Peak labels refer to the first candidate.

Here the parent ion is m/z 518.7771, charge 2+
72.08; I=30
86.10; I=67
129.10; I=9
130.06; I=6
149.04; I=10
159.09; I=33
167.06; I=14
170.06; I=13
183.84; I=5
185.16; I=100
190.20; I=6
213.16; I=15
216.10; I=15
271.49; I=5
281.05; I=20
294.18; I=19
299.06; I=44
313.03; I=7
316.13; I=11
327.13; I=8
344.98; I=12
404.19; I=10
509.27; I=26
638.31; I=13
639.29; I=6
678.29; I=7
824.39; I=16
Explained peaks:
| m/z | ion |
|---|---|
| 185.16 | a2 |
| 86.10 | imm. L/I |
| 159.09 | imm. W |
| 72.08 | imm. V |
| 509.27 | y4 |
| 294.18 | y2 |
| 824.39 | y6 |
| 216.10 | int(SQ) |
| 213.16 | b2 |
| 638.31 | y5 |
| 129.10 | y1-H2O |
Putative IDs:
- LVWESQFK (confidence 0.99)
Precursor error: +0.7 ppm
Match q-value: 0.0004
Species: Streptococcus pneumoniae
Order not shown by the fragments: L1-V2, S5-Q6, F7-K8

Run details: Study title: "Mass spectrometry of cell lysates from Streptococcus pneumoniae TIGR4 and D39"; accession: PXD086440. Organisms in this study: Streptococcus pneumoniae TIGR4 and Streptococcus pneumoniae D39. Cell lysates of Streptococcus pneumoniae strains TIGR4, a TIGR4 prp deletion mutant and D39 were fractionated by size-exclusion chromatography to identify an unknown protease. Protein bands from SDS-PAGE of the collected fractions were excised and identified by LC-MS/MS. Filtered lysates separated on Superdex 75 SEC; fractions 4-5 concentrated (10 kDa cutoff), run on 12% SDS-PAGE, Coomassie-stained bands excised and trypsin-digested; LC-MS/MS on Q Exactive HF. Peptides were produced with trypsin as the protease. The mass spectrometer used was Q Exactive HF, with HCD as the fragmentation method.